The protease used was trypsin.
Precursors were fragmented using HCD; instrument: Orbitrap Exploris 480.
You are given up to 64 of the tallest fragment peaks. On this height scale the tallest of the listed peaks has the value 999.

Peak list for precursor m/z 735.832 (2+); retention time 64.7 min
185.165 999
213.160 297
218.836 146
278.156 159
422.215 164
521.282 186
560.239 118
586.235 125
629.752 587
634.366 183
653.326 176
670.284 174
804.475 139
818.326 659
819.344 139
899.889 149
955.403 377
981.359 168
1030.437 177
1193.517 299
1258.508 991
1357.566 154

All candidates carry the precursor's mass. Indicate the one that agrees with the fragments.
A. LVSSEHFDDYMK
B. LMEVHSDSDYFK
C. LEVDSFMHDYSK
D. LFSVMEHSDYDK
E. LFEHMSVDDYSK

A
Matches among the b and y ions: 11 for A, 1 for B, 1 for C, 1 for D and 1 for E.

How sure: 0.99
Peak labels: 185.17 [a2], 213.16 [b2], 278.16 [y2], 586.24 [y9^2+], 629.75 [y10^2+], 653.33 [b6], 670.28 [y11-18^2+], 818.33 [y6], 955.40 [y7], 1030.44 [b9], 1193.52 [b10], 1258.51 [y10], 1357.57 [y11]